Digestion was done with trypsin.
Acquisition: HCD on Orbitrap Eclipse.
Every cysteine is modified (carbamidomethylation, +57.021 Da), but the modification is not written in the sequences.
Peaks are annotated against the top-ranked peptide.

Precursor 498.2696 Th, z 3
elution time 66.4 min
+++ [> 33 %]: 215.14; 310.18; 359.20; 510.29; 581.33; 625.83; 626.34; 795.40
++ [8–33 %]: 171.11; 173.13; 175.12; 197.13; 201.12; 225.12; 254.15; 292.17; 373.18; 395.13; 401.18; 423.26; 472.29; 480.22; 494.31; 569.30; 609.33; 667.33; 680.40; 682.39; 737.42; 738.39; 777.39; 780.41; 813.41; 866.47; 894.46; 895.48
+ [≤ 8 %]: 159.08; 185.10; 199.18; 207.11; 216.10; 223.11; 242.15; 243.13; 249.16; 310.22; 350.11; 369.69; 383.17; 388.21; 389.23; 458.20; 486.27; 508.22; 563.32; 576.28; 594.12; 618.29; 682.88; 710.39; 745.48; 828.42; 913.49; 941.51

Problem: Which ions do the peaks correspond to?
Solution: 795.40 = b(7)-18 | 581.33 = y(5) | 310.18 = y(2) | 510.29 = y(4) | 626.34 = y(11)^2+ iso1 | 625.83 = y(11)^2+ | 215.14 = a(2) | 609.33 = b(5)-18 | 569.30 = y(10)^2+ | 738.39 = b(6)-18 | 894.46 = b(8)-18 | 813.41 = b(7) | 737.42 = y(7) | 423.26 = y(3) | 494.31 = b(4)-18 | 682.39 = y(12)^2+ | 680.40 = y(6) | 401.18 = RDE internal | 866.47 = y(8) | 173.13 = SL-28 internal | 292.17 = y(2)-18 | 201.12 = SL internal | 171.11 = VA internal | 225.12 = b(2)-18 | 458.20 = RDEG internal | 159.08 = AS internal | 563.32 = y(5)-18 | 369.69 = b(6)-18^2+ | 383.17 = RDE-18 internal | 243.13 = b(2)

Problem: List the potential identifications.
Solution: ELIRDEGVASLYK (prob. 0.99)

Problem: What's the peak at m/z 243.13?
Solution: You are looking at b(2) at m/z 243.13, which corresponds to the first 2 residues (EL), charge 1+.